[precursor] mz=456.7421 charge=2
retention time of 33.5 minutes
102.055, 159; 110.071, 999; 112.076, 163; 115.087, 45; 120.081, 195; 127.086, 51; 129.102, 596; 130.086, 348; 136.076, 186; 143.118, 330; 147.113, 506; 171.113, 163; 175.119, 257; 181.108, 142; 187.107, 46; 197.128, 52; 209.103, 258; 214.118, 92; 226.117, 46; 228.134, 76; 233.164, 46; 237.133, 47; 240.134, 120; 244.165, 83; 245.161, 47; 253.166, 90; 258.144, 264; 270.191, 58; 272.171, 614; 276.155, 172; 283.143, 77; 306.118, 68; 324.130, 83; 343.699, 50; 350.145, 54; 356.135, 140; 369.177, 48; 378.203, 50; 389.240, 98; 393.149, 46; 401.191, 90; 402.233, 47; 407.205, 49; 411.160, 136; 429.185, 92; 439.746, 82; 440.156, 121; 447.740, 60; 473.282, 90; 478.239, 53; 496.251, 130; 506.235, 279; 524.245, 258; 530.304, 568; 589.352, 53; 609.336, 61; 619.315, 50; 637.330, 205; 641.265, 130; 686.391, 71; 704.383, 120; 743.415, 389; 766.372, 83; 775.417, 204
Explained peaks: 102.055 Imm-E; 110.071 Imm-H; 129.102 y1-H2O; 130.086 y1-NH3; 147.113 y1; 181.108 a2; 209.103 b2; 258.144 y2-H2O; 276.155 y2; 306.118 b3-H2O; 324.130 b3; 389.240 y3; 393.149 b4-H2O; 411.160 b4; 447.740 parent-H2O^2+; 496.251 a5; 506.235 b5-H2O; 524.245 b5; 589.352 y5; 609.336 a6; 619.315 b6-H2O; 637.330 b6; 704.383 y6; 766.372 b7; 775.417 y7
Best candidate: HADSILEK
Match confidence: confident, 99%
Mods: none | Molecular formula: C39H65N11O14 | Mass error: -1.8 ppm | Matched intensity: 52% | Bond coverage: 7 of 7 | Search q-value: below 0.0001 | Observed mass: 911.470 Da

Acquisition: Material from Mus musculus was analysed. Sample conditions: genotype: wild type; material: spleen; extract: integral membrane fraction (carbonate-extracted); time: adult. The protein sample was treated with trypsin for digestion.